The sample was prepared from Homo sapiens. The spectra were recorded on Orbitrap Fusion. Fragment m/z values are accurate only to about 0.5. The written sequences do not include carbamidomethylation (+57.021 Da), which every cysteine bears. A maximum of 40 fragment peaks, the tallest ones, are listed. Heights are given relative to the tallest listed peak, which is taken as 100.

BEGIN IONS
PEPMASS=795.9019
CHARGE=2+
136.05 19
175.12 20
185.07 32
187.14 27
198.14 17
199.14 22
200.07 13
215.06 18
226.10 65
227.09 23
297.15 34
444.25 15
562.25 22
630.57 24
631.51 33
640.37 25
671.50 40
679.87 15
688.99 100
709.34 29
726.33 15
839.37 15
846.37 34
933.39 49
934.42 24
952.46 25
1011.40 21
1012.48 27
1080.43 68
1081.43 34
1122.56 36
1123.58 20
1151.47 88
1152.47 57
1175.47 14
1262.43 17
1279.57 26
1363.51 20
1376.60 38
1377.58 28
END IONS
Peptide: LTPQAFSHFTFER(+10.01)
Conf.: 0.99
Molecular formula: C68[13C]6H105N15[15N]4O20; Precursor error: +1.7 ppm; Explained intensity: 62%; Cleavages seen: 9 of 12; Organism: Homo sapiens; Stretches of unproven order: L1-T2, T10-E12
Annotation:
  688.99 y11^2
  1151.47 y9
  1080.43 y8
  1152.47 y9 isotope
  933.39 y7
  1376.60 y11
  1081.43 y8 isotope
  846.37 y6
  185.07 y1
  709.34 y5
  1377.58 y11 isotope
  187.14 a2
  1012.48 b9-17
  1279.57 y10
  640.37 y10^2 or b6-18
  934.42 y7 isotope
  562.25 y4
  1011.40 b9-18
  215.06 b2
  679.87 y11-18^2
  444.25 y3-17